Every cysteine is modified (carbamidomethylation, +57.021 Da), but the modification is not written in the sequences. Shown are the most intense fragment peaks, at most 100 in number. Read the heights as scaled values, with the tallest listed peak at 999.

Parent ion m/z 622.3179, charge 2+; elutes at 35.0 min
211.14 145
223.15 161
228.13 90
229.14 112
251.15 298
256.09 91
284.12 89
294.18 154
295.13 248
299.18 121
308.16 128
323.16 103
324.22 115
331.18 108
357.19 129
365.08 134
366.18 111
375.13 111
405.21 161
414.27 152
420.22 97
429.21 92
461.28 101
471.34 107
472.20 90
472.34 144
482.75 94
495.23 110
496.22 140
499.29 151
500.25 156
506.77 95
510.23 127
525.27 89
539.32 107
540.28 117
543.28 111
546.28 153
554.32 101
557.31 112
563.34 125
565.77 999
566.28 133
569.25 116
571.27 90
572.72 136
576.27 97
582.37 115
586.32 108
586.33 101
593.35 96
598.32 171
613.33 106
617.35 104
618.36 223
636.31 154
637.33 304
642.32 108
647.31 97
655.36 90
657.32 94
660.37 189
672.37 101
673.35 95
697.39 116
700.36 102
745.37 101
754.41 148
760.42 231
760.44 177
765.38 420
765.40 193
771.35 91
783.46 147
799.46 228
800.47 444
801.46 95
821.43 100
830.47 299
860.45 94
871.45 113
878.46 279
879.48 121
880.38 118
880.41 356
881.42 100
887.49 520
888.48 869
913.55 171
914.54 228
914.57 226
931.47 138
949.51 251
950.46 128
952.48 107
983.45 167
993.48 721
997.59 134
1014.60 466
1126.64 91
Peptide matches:
#1 IHLGGDEVEFK - high
PTMs: none | Molecular formula: C56H86N14O18 | Precursor mass error: -2.6 ppm | Species: Homo sapiens | Neutral mass: 1242.621 Da | Cleavage: one end was not made by the enzyme | Residues whose order the peaks leave open: G4-V8, F10-K11
Marked peaks: y10++ = 565.77, y9 = 993.48, y8 = 880.41, b2 = 251.15, a2 = 223.15, y3-H2O = 405.21, y2 = 294.18, b9 = 950.46, b8 = 821.43

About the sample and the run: The sample derives from Homo sapiens. Tissue ground under liquid nitrogen, lysed, TCA precipitated, trypsin digested; phosphopeptides enriched by IMAC; nanoElute reversed-phase gradient, timsTOF Pro in PASEF mode. Conditions of this sample: material: esophagogastric junction tissue. The proteins had been digested by trypsin.